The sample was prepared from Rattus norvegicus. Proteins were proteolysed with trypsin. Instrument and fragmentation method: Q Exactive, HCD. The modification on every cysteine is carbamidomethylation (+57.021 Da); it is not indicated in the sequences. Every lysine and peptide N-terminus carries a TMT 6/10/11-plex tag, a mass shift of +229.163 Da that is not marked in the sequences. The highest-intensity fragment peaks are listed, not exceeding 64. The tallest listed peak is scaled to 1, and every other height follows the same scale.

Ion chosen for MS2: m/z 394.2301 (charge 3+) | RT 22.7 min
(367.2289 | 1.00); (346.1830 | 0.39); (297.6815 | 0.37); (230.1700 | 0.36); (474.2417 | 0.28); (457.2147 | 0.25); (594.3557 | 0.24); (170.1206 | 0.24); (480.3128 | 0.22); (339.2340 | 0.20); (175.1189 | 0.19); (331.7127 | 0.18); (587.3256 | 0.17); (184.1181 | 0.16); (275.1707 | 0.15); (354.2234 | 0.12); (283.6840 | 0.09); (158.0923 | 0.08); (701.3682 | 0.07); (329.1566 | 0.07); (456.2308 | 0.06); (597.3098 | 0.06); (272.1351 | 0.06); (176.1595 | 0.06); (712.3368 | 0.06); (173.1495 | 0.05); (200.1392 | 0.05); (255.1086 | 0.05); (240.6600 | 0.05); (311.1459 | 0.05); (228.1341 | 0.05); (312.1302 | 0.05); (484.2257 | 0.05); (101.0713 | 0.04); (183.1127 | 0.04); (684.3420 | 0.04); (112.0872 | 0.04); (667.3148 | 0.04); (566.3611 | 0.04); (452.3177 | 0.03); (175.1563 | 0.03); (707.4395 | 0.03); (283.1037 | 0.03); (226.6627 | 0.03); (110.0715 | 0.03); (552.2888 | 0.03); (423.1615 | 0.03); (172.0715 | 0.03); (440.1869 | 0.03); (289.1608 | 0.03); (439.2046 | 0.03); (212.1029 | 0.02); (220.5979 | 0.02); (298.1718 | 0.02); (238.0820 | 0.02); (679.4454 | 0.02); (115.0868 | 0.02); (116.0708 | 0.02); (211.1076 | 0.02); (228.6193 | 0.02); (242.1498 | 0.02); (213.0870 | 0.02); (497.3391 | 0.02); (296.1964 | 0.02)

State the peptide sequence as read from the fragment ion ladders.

Neutral mass 1179.668 Da (precursor m/z 394.2301, 3+).

Start at 19.018 (water plus a proton) and follow the y series from the C-terminus:
y1 175.1189: +156.1011 = R
y2 289.1608: +114.0419 = N
y3 346.1830: +57.0222 = G
y4 474.2417: +128.0587 = Q
y5 587.3256: +113.0839 = L/I
y6 701.3682: +114.0426 = N
Remaining mass between the last y ion and MH+: 479.31 = possibly H + L/I, after taking off the terminal +229.16

b series, read from the N-terminus, beginning at a proton (1.007):
b1 367.2289: +366.2216 = H with the terminal +229.16
b2 480.3128: +113.0839 = L/I
b3 594.3557: +114.0429 = N
b4 707.4395: +113.0838 = L/I

Record: peptide HLNLQGNR, matched; mass 1179.668 Da, calculated. The ladders do not distinguish L from I.

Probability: 99%
Identified fragments:
m/z 175.1189: y1
m/z 289.1608: y2
m/z 346.1830: y3
m/z 474.2417: y4
m/z 587.3256: y5
m/z 701.3682: y6
m/z 367.2289: b1
m/z 184.1181: b1^2
m/z 480.3128: b2
m/z 240.6600: b2^2
m/z 594.3557: b3
m/z 297.6815: b3^2
m/z 707.4395: b4
m/z 354.2234: b4^2
m/z 158.0923: y1-NH3
m/z 272.1351: y2-NH3
m/z 329.1566: y3-NH3
m/z 456.2308: y4-H2O
m/z 457.2147: y4-NH3
m/z 684.3420: y6-NH3
m/z 339.2340: a1
m/z 452.3177: a2
m/z 566.3611: a3
m/z 679.4454: a4
m/z 172.0715: GN internal
m/z 200.1392: LN-CO internal
m/z 228.1341: LN internal
m/z 242.1498: LQ internal
m/z 101.0713: immonium Q
m/z 110.0715: immonium H
m/z 112.0872: immonium R-NH3
m/z 230.1700: whole tag